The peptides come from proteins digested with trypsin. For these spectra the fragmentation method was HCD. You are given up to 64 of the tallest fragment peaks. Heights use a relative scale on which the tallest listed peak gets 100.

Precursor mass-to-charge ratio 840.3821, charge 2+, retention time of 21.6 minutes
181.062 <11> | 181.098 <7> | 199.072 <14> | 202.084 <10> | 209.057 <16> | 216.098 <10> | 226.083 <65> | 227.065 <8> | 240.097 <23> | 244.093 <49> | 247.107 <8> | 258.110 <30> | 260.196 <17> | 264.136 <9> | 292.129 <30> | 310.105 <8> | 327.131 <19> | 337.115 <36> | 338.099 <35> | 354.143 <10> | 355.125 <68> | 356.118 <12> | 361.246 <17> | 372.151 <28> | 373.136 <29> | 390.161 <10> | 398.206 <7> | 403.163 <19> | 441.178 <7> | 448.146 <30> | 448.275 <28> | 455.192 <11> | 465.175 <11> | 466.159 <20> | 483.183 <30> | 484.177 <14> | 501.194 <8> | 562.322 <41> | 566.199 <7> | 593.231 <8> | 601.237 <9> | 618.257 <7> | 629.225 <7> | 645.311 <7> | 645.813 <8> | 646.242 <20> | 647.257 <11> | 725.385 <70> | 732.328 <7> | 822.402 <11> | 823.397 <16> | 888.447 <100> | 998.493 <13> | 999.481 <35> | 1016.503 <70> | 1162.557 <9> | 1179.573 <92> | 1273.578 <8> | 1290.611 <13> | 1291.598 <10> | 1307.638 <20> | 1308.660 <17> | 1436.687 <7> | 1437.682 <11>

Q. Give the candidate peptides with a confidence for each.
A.
#1 ENEQYQYYNSTIK [very high]

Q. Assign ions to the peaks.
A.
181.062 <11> none | 181.098 <7> none | 199.072 <14> none | 202.084 <10> internal NS | 209.057 <16> none | 216.098 <10> a2 | 226.083 <65> b2-H2O | 227.065 <8> b2-NH3 | 240.097 <23> internal EQ-H2O | 244.093 <49> b2 | 247.107 <8> none | 258.110 <30> internal EQ | 260.196 <17> y2 | 264.136 <9> internal QY-CO | 292.129 <30> internal QY | 310.105 <8> none | 327.131 <19> none | 337.115 <36> none | 338.099 <35> none | 354.143 <10> internal NEQ-H2O | 355.125 <68> b3-H2O | 356.118 <12> none | 361.246 <17> y3 | 372.151 <28> internal NEQ | 373.136 <29> b3 | 390.161 <10> none | 398.206 <7> none | 403.163 <19> none | 441.178 <7> internal YYN | 448.146 <30> none | 448.275 <28> y4 | 455.192 <11> internal YQY | 465.175 <11> none | 466.159 <20> none | 483.183 <30> b4-H2O | 484.177 <14> none | 501.194 <8> b4 | 562.322 <41> y5 | 566.199 <7> none | 593.231 <8> none | 601.237 <9> none | 618.257 <7> internal YQYY | 629.225 <7> none | 645.311 <7> y10-H2O++ | 645.813 <8> y10-NH3++ | 646.242 <20> b5-H2O | 647.257 <11> none | 725.385 <70> y6 | 732.328 <7> none | 822.402 <11> none | 823.397 <16> none | 888.447 <100> y7 | 998.493 <13> y8-H2O | 999.481 <35> y8-NH3 | 1016.503 <70> y8 | 1162.557 <9> y9-NH3 | 1179.573 <92> y9 | 1273.578 <8> none | 1290.611 <13> y10-NH3 | 1291.598 <10> none | 1307.638 <20> y10 | 1308.660 <17> none | 1436.687 <7> y11 | 1437.682 <11> y11 isotope

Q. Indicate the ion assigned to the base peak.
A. The annotation at m/z 888.447 is y7, which stands for the last 7 residues (YYNSTIK), charge 1+.

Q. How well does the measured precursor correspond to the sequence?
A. Calculated m/z 840.3810 implies an error of +1.3 ppm.

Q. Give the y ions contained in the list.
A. y2, y3, y4, y5, y6, y7, y8, y9, y10 and y11.